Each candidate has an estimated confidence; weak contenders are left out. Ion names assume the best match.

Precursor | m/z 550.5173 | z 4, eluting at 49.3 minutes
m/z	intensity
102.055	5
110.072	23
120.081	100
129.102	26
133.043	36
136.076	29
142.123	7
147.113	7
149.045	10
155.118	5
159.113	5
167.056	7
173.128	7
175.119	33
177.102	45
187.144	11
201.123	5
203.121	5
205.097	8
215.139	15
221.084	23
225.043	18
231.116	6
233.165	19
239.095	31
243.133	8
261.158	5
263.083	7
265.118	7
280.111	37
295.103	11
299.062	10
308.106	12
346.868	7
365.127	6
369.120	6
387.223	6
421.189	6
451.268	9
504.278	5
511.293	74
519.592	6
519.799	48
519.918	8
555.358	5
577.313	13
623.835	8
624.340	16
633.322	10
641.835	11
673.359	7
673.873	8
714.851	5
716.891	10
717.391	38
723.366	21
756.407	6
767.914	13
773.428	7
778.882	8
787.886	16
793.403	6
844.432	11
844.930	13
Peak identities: 120.081 [Imm-F], 519.799 [y9++], 177.102 [a2], 280.111 [int(FC[Carbamidomethyl]-CO)], 133.043 [Imm-C(cam)], 175.119 [y1], 136.076 [Imm-Y], 110.072 [Imm-H], 723.366 [y12++], 233.165 [int(FL-CO)], 787.886 [y13++], 215.139 [int(LE-CO)], 577.313 [y10++], 844.930 [y14++ iso1], 308.106 [int(FC[Carbamidomethyl])], 641.835 [y11++], 844.432 [y14++], 633.322 [y11-NH3++], 451.268 [y8++], 778.882 [y13-H2O++], 205.097 [b2], 243.133 [int(LE)], 346.868 [y9+++], 365.127 [b3], 387.223 [y7++], 756.407 [y7-NH3], 421.189 [int(C[Carbamidomethyl]FL)], 714.851 [y12-NH3++], 261.158 [int(FL)], 102.055 [Imm-E], 201.123 [y5+++]
ID: GFC[Carbamidomethyl]FLEYEDHKTAAQARR, probability 0.99
Modified residues: carbamidomethylation on C3
Formula: C96H143N29O29S
Error: +3.3 ppm
Matched intensity: 58%
Bond coverage: 12 of 17
Protein match: Heterogeneous nuclear ribonucleoprotein Q (SYNCRIP, O60506)
Protein positions: 287-304
Species: Homo sapiens
Measured neutral mass: 2198.040 Da

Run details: Species sampled: Homo sapiens. Conditions of this sample: material: primary fibroblasts; treatment: untreated control; extract: nuclear protein fraction; method: LC-MS/MS Q Exactive, data-dependent, label-free. Proteins were digested with trypsin. Fragmentation used: HCD.